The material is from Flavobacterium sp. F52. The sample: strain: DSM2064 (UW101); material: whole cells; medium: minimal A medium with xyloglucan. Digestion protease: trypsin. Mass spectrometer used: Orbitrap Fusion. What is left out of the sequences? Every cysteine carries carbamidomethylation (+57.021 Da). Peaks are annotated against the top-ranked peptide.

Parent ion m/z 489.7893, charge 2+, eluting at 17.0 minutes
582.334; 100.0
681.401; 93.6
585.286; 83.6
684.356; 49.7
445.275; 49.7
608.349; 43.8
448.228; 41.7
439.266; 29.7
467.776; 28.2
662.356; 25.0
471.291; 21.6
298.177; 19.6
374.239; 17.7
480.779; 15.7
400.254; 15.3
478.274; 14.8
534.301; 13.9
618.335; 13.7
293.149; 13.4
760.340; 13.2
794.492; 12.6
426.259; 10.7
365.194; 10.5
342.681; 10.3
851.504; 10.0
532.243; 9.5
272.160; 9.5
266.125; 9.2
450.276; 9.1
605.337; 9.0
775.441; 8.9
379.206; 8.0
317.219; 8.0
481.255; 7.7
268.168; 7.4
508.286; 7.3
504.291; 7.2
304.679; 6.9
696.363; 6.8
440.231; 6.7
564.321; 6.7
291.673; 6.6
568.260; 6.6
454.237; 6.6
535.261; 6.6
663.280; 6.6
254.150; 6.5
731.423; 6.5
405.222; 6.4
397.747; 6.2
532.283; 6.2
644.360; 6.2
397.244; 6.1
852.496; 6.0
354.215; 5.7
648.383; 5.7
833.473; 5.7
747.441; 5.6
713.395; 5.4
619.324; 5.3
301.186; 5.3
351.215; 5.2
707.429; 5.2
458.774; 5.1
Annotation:
266.125,int(HAG)
291.673,y6²⁺
298.177,b3
317.219,y3
365.194,int(VHAG)
374.239,y4
379.206,int(HAGI)
397.244,b4
397.747,y8²⁺
426.259,y9²⁺
445.275,y5
480.779,parent-H2O²⁺
534.301,b5
582.334,y6
605.337,b6
644.360,b7-H2O
662.356,b7
681.401,y7
775.441,b8
794.492,y8
851.504,y9
Peptide matches:
  [+26.0157]-TGIVHAGIGK (medium)
Observed mass: 977.564 Da